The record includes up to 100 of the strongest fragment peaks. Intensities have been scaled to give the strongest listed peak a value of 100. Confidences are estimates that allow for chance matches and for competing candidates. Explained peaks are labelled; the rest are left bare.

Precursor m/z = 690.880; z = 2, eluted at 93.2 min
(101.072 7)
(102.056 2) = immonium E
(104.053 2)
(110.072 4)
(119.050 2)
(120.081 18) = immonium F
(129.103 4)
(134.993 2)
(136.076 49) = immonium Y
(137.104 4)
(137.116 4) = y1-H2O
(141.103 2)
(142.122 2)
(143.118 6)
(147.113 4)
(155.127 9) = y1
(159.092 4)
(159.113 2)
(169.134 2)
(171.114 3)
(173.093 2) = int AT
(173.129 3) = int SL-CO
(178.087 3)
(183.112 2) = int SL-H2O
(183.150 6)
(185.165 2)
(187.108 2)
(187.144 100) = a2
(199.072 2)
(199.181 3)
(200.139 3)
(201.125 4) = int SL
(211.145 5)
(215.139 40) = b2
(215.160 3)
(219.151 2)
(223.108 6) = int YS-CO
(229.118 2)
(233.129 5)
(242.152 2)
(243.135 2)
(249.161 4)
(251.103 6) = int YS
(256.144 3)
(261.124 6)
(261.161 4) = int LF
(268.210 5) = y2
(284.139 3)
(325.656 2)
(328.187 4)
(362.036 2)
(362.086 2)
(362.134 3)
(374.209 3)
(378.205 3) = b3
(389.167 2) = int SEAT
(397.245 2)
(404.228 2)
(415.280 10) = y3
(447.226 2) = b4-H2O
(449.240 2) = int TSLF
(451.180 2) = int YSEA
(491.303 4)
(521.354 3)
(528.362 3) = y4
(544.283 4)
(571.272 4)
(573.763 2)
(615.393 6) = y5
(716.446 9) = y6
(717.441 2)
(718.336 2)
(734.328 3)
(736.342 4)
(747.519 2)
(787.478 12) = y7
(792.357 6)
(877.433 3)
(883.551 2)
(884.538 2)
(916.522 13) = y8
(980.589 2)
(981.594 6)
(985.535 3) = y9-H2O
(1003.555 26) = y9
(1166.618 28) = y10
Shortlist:
* TLYSEATSLFIK(+8), 0.99
Monoisotopic mass: 1379.7428 Da; Matched intensity: 68%; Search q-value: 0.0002; Taxon: Homo sapiens; Residues whose order the peaks leave open: T1-L2

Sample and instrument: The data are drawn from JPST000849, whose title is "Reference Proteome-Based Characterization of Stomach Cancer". Source species: Homo sapiens. The proteins underwent trypsin digestion. The instrument was Q Exactive, and the fragmentation method was HCD.